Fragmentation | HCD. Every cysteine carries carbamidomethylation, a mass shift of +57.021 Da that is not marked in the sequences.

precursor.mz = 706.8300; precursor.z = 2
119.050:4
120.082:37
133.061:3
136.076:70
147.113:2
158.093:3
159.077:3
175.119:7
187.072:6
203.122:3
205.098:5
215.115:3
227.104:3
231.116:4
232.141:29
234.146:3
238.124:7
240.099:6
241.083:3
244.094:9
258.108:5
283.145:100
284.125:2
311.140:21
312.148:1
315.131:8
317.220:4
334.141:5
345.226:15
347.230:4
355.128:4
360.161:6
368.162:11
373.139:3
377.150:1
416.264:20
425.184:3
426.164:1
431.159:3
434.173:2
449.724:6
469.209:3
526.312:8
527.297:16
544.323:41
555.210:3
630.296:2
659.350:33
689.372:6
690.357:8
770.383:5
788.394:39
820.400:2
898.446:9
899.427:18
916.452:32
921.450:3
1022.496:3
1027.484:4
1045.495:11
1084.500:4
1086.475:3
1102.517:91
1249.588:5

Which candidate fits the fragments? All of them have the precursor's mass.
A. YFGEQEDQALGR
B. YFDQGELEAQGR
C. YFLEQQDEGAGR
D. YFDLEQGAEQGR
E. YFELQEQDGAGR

The answer is YFGEQEDQALGR, option A.

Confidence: 99%
Marked peaks: 283.15 a2, 1102.52 y10, 136.08 immonium Y, 544.32 y5, 788.39 y7, 120.08 immonium F, 659.35 y6, 916.45 y8, 232.14 y2, 311.14 b2, 416.26 y4, 899.43 y8-NH3, 527.30 y5-NH3, 345.23 y3, 368.16 b3, 1045.50 y9, 898.45 y8-H2O, 244.09 int(DQ), 315.13 int(GEQ), 175.12 y1, 187.07 int(GE), 449.72 y8-H2O 2+, 240.10 int(EQ-H2O), 770.38 y7-H2O, 205.10 int(FG), 334.14 int(FGE), 1249.59 y11, 258.11 int(EQ), 1084.50 y10-H2O, 1027.48 y9-H2O, 355.13 int(QED-H2O), 158.09 y1-NH3, 159.08 int(GE-CO), 215.12 y2-NH3, 373.14 int(QED)